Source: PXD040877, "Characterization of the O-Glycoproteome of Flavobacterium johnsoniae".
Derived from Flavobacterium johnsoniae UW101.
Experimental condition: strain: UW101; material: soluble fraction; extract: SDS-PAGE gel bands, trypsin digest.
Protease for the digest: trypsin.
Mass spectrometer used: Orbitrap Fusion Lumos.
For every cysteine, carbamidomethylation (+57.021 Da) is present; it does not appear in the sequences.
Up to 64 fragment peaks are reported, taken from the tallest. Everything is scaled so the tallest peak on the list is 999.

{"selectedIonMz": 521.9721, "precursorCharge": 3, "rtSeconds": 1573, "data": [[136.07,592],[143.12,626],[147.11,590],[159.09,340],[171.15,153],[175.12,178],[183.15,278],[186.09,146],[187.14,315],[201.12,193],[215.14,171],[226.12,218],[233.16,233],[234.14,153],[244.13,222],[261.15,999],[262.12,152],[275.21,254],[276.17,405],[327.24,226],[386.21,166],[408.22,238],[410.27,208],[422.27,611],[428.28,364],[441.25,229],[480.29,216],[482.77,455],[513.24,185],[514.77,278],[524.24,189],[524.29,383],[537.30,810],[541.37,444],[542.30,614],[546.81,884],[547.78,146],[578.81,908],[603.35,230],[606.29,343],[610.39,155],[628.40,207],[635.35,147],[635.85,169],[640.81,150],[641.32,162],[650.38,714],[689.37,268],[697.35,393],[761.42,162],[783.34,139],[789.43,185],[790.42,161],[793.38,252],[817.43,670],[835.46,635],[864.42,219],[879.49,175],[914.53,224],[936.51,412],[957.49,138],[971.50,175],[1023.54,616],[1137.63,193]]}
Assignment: KVVTISTGQIDFKK (99%)
Calculated mass: 1562.9032 Da
Precursor mass error: -5.6 ppm
Explained intensity: 31%
Cleavages seen: 10 of 13
Protein: Thioesterase superfamily protein (Fjoh_2108, A5FI31)
Residues: 54-67
Taxon: Flavobacterium johnsoniae
Measured neutral mass: 1562.894 Da
Order not shown by the fragments: K1-V3, G8-Q9
Labelled peaks: 537.30 (y4), 650.38 (y5), 835.46 (y7), 1023.54 (y9), 422.27 (y3), 147.11 (y1), 541.37 (b5), 936.51 (y8), 428.28 (b4), 275.21 (y2), 327.24 (b3), 914.53 (b9), 410.27 (b4-H2O), 628.40 (b6), 761.42 (y6-NH3), 610.39 (b6-H2O)